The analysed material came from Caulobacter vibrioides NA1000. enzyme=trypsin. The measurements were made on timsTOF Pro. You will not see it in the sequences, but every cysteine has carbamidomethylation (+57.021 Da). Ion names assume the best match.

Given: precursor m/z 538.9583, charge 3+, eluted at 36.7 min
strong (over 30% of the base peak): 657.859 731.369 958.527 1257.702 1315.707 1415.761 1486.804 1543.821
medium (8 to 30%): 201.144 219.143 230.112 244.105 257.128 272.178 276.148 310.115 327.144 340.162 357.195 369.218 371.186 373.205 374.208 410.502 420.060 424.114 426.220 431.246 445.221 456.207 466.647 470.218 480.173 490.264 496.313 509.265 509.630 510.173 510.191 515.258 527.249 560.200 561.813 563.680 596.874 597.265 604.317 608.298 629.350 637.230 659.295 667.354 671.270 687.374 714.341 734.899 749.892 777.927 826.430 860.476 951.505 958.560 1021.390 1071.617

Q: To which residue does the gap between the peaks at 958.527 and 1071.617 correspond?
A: For a gap of 113.090, the match is leucine or isoleucine (L/I), with residue mass 113.084.

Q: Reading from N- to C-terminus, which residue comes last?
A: K (lysine).

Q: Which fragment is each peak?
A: [(373.205, "y3"), (731.369, "y6"), (958.527, "y8"), (1071.617, "y9"), (1257.702, "y10"), (629.350, "y10++"), (657.859, "y11++"), (1415.761, "y12"), (1486.804, "y13"), (1543.821, "y14"), (470.218, "y4-NH3"), (714.341, "y6-NH3"), (734.899, "y13-H2O++"), (340.162, "b5-H2O"), (230.112, "internal GAT"), (244.105, "internal GW")]

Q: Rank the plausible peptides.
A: AGATGWIVKPFNPEK - 99%